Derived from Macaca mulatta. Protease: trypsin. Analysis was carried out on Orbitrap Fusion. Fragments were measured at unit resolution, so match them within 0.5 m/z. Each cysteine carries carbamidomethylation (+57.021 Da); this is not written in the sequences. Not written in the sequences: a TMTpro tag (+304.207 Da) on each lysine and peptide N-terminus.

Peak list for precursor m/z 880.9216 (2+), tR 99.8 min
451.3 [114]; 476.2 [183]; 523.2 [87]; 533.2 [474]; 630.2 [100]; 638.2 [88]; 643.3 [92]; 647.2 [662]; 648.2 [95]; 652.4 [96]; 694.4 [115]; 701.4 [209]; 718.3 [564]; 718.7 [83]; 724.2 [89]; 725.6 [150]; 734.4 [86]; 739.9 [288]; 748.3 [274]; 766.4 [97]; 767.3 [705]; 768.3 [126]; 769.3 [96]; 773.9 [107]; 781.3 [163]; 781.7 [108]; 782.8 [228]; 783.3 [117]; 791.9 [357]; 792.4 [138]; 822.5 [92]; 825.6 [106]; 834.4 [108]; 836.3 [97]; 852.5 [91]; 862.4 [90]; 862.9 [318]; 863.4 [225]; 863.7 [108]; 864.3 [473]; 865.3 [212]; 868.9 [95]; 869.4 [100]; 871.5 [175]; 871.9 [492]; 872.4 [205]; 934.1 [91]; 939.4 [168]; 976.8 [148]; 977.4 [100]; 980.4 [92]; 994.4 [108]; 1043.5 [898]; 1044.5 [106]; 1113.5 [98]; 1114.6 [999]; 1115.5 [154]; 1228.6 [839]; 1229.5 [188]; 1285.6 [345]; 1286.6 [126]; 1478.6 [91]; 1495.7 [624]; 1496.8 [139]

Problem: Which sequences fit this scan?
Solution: MMAEIYANGPISC (confidence 99%)

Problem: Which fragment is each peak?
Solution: 1114.6 (b7) | 1043.5 (b6) | 1228.6 (b8) | 767.3 (b4) | 647.2 (y6) | 1495.7 (b11) | 718.3 (y7) | 871.9 (precursor-H2O++) | 533.2 (y5) | 864.3 (y8-NH3) | 1285.6 (b9) | 863.4 (y8-H2O) | 865.3 (y8-NH3 iso1) | 1229.5 (b8 iso1) | 476.2 (y4) | 1115.5 (b7 iso1) | 1496.8 (b11 iso1) | 768.3 (b4 iso1) | 1286.6 (b9 iso1) | 994.4 (y9) | 1044.5 (b6 iso1) | 977.4 (y9-NH3) | 630.2 (y6-NH3) | 648.2 (y6 iso1) | 852.5 (a5) | 862.4 (b5-H2O) | 638.2 (b3)

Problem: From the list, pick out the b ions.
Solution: b3, b4, b6, b7, b8, b9 and b11.

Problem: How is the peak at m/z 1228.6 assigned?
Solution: The ion observed at m/z 1228.6 is b8. It represents the first 8 residues (MMAEIYAN), charge 1+.

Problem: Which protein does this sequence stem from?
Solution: Cathepsin Z (CTSZ, G7N4B3), residues 202 to 214.